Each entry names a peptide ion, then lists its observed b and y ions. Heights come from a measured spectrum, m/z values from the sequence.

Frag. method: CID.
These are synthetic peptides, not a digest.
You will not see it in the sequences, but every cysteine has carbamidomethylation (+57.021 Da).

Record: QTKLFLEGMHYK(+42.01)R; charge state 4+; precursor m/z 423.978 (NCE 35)
481.729, 100 <y_7++>
538.271, 56 <y_8++>
417.208, 52 <y_6++>
508.288, 34 <y_3>
359.183, 21 <y_8+++>
611.805, 17 <y_9++>
323.177, 16 <y_4++>
408.206, 13 <y_9+++>
345.224, 11 <y_2>
522.282, 10 <y_12+++>
488.599, 7 <y_11+++>
254.648, 6 <y_3++>
645.347, 5 <y_4>
388.697, 4 <y_5++>
395.874, 4 <b_10+++>
506.931, 4 <b_12+++>
668.348, 4 <y_10++>
321.489, 3 <y_7+++>
358.208, 3 <b_3>
366.226, 3 <b_6++>
450.229, 3 <b_11+++>
175.119, 2 <y_1>
278.474, 2 <y_6+++>
445.901, 2 <y_10+++>
459.258, 2 <b_8++>
471.293, 2 <b_4>
618.361, 2 <b_5>
917.509, 2 <b_8>
309.684, 1 <b_5++>
593.308, 1 <b_10++>
674.840, 1 <b_11++>
833.409, 1 <y_6>

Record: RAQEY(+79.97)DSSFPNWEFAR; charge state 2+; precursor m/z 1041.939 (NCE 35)
1240.575, 100 <y_10>
919.442, 85 <y_7>
843.303, 83 <b_6>
1164.436, 31 <b_9>
1066.510, 18 <y_8>
708.346, 11 <y_5>
1690.653, 11 <b_13>
393.224, 10 <y_3>
485.247, 10 <b_4>
1153.542, 9 <y_9>
1375.531, 9 <b_11>
522.267, 7 <y_4>
1017.367, 7 <b_8>
1598.631, 7 <y_12>
728.276, 6 <b_5>
1908.759, 6 <b_15>
930.335, 5 <b_7>
1561.611, 5 <b_12>
1837.722, 5 <b_14>
356.204, 4 <b_3>
845.830, 4 <b_13++>
1355.601, 4 <y_11>
822.389, 3 <y_6>
954.883, 3 <b_15++>
963.888, 3 <y_15++>
1261.489, 3 <b_10>
1727.674, 3 <y_13>
1926.769, 3 <y_15>
781.309, 2 <b_12++>
799.819, 2 <y_12++>
928.370, 2 <y_14++>
582.721, 1 <b_9++>

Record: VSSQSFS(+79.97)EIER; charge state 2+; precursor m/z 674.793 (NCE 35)
625.258, 100 <y_10++>
581.742, 32 <y_9++>
947.387, 31 <y_7>
713.287, 13 <y_5>
546.288, 12 <y_4>
860.355, 10 <y_6>
304.162, 9 <y_2>
417.246, 8 <y_3>
402.198, 7 <b_4>
538.226, 7 <y_8++>
489.230, 5 <b_5>
1162.478, 5 <y_9>
1174.466, 5 <b_10>
430.681, 4 <y_6++>
636.299, 4 <b_6>
474.197, 3 <y_7++>
1249.510, 3 <y_10>
274.140, 2 <b_3>
357.147, 2 <y_5++>
803.297, 2 <b_7>
1045.424, 2 <b_9>

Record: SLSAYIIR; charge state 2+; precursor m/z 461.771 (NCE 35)
722.420, 100 <y_6>
201.123, 32 <b_2>
564.350, 19 <y_4>
635.388, 14 <y_5>
288.203, 13 <y_2>
401.287, 10 <y_3>
361.713, 7 <y_6++>
359.193, 4 <b_4>
522.256, 4 <b_5>
175.119, 3 <y_1>
748.424, 3 <b_7>

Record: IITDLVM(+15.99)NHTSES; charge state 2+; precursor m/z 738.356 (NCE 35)
821.309, 100 <y_7>
685.835, 95 <b_12++>
1249.536, 82 <y_11>
920.378, 73 <y_8>
625.272, 67 <y_11++>
655.403, 40 <b_6>
674.274, 32 <y_6>
1053.540, 31 <b_9>
556.334, 28 <b_5>
443.250, 25 <b_4>
1148.489, 25 <y_10>
1241.620, 24 <b_11>
1033.462, 23 <y_9>
1154.587, 17 <b_10>
802.438, 15 <b_7>
621.313, 14 <b_11++>
577.797, 12 <b_10++>
560.231, 11 <y_5>
227.175, 10 <b_2>
423.172, 10 <y_4>
681.814, 10 <y_12++>
328.223, 8 <b_3>
916.481, 7 <b_8>
235.092, 3 <y_2>
322.124, 3 <y_3>
411.158, 3 <y_7++>
517.235, 3 <y_9++>
574.748, 1 <y_10++>

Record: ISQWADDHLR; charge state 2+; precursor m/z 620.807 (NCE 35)
912.432, 100 <y_7>
564.265, 95 <y_9++>
726.353, 93 <y_6>
655.316, 51 <y_5>
520.749, 33 <y_8++>
425.262, 26 <y_3>
540.289, 25 <y_4>
515.261, 17 <b_4>
586.298, 16 <b_5>
288.203, 14 <y_2>
1066.495, 14 <b_9>
456.720, 11 <y_7++>
953.411, 11 <b_8>
1040.491, 11 <y_8>
329.182, 7 <b_3>
816.352, 6 <b_7>
1127.523, 6 <y_9>
701.325, 5 <b_6>
201.123, 2 <b_2>
328.162, 2 <y_5++>
363.680, 2 <y_6++>

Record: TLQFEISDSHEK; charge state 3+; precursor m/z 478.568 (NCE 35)
610.283, 100 <y_10++>
546.254, 13 <y_9++>
215.139, 10 <b_2>
702.305, 4 <y_6>
666.825, 3 <y_11++>
351.656, 2 <y_6++>
408.198, 2 <y_7++>
615.273, 2 <y_5>
619.309, 2 <b_5>
815.389, 2 <y_7>
343.198, 1 <b_3>
500.246, 1 <y_4>
944.432, 1 <y_8>

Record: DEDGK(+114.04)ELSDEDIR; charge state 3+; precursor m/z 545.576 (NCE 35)
695.826, 100 <y_11++>
734.332, 42 <y_6>
647.299, 34 <y_5>
288.203, 30 <y_2>
245.077, 27 <b_2>
451.199, 25 <b_7++>
494.715, 22 <b_8++>
638.312, 21 <y_10++>
674.263, 20 <b_11++>
367.669, 14 <y_6++>
532.273, 14 <y_4>
403.230, 12 <y_3>
488.733, 10 <y_8++>
424.211, 9 <y_7++>
901.390, 9 <b_7>
360.104, 8 <b_3>
659.263, 8 <b_5>
788.306, 8 <b_6>
609.802, 7 <y_9++>
616.749, 6 <b_10++>
847.416, 5 <y_7>
324.153, 4 <y_5++>
1103.449, 4 <b_9>
175.119, 3 <y_1>
417.125, 3 <b_4>
988.422, 3 <b_8>
330.135, 2 <b_5++>
394.656, 2 <b_6++>
730.805, 2 <b_12++>
760.347, 2 <y_12++>
976.458, 2 <y_8>

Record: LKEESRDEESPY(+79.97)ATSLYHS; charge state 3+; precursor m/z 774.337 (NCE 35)
559.731, 100 <y_9++>
743.405, 65 <b_6>
1040.413, 41 <y_17++>
603.247, 39 <y_10++>
602.278, 37 <b_10++>
1118.455, 26 <y_9>
1203.549, 25 <b_10>
732.290, 20 <y_12++>
707.336, 15 <y_6>
558.762, 13 <b_9++>
778.373, 13 <y_7>
1205.487, 13 <y_10>
1116.517, 12 <b_9>
650.804, 11 <b_11++>
911.370, 11 <y_15++>
958.420, 10 <b_16++>
606.288, 9 <y_5>
987.474, 9 <b_8>
1021.403, 9 <y_8>
1039.951, 9 <b_17++>
1300.602, 9 <b_11>
667.769, 8 <y_11++>
975.891, 8 <y_16++>
429.719, 6 <b_7++>
494.241, 6 <b_8++>
587.304, 6 <b_5>
807.838, 5 <b_13++>
371.229, 4 <b_3>
519.256, 4 <y_4>
901.878, 4 <b_15++>
243.109, 3 <y_2>
406.172, 3 <y_3>
500.271, 3 <b_4>
511.205, 3 <y_8++>
1104.460, 3 <y_18++>
242.186, 2 <b_2>
372.206, 2 <b_6++>
858.362, 2 <b_14++>
867.854, 2 <y_14++>
260.132, 1 <y_4++>
354.172, 1 <y_6++>

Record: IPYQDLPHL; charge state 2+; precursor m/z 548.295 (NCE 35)
491.753, 100 <y_8++>
482.748, 25 <b_8++>
885.446, 13 <y_7>
617.293, 11 <b_5>
366.214, 9 <y_3>
594.325, 8 <y_5>
443.227, 7 <y_7++>
479.298, 7 <y_4>
269.161, 5 <y_2>
722.383, 5 <y_6>
982.499, 5 <y_8>
730.377, 4 <b_6>
827.430, 3 <b_7>
211.144, 2 <b_2>
502.266, 2 <b_4>
374.207, 1 <b_3>

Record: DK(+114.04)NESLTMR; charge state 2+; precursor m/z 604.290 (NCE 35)
546.777, 100 <y_8++>
850.409, 75 <y_7>
407.207, 39 <y_3>
736.366, 27 <y_6>
358.172, 18 <b_2>
520.291, 16 <y_4>
306.159, 13 <y_2>
801.374, 13 <b_6>
472.215, 12 <b_3>
260.649, 7 <y_4++>
902.421, 6 <b_7>
1033.462, 5 <b_8>
688.290, 4 <b_5>
175.119, 3 <y_1>
425.708, 3 <y_7++>
607.323, 3 <y_5>
301.132, 2 <b_4++>
517.235, 2 <b_8++>
344.648, 1 <b_5++>

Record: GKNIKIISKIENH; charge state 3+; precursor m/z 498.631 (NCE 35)
654.885, 100 <y_11++>
491.824, 29 <b_9++>
669.909, 24 <b_12++>
420.732, 20 <y_7++>
541.346, 19 <b_5>
612.887, 19 <b_11++>
512.246, 15 <y_4>
727.373, 14 <y_6>
597.864, 12 <y_10++>
477.274, 11 <y_8++>
840.457, 11 <y_7>
413.251, 10 <b_4>
186.124, 9 <b_2>
156.077, 8 <y_1>
270.120, 7 <y_2>
364.190, 7 <y_6++>
640.341, 7 <y_5>
399.162, 6 <y_3>
548.366, 6 <b_10++>
327.719, 5 <b_6++>
384.261, 5 <b_7++>
767.514, 5 <b_7>
300.167, 3 <b_3>
320.674, 3 <y_5++>
854.546, 3 <b_8>
200.085, 2 <y_3++>
427.777, 2 <b_8++>
953.541, 2 <y_8>
271.176, 1 <b_5++>
1081.636, 1 <y_9>

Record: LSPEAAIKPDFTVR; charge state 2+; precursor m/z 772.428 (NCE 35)
672.370, 100 <y_12++>
734.383, 59 <y_6>
862.478, 44 <y_7>
522.303, 25 <y_4>
975.562, 25 <y_8>
1046.599, 18 <y_9>
559.322, 15 <y_10++>
682.377, 15 <b_7>
715.886, 15 <y_13++>
569.293, 14 <b_6>
1022.552, 14 <b_10>
1117.636, 8 <y_10>
298.176, 6 <b_3>
454.266, 4 <b_9++>
637.330, 4 <y_5>
523.803, 3 <y_9++>
498.256, 2 <b_5>
810.472, 2 <b_8>
1343.732, 2 <y_12>
1369.736, 2 <b_13>
375.235, 1 <y_3>
1169.620, 1 <b_11>
1246.679, 1 <y_11>

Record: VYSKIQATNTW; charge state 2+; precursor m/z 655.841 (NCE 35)
719.409, 100 <b_6>
592.273, 71 <y_5>
1048.542, 44 <y_9>
720.331, 40 <y_6>
790.446, 40 <b_7>
891.493, 39 <b_8>
553.796, 36 <b_10++>
1106.584, 33 <b_10>
591.350, 26 <b_5>
521.235, 25 <y_4>
306.145, 24 <y_2>
1005.536, 23 <b_9>
420.188, 17 <y_3>
503.272, 17 <b_9++>
478.266, 11 <b_4>
606.306, 11 <y_10++>
263.139, 10 <b_2>
205.097, 8 <y_1>
833.415, 8 <y_7>
961.510, 6 <y_8>
350.171, 4 <b_3>
524.775, 2 <y_9++>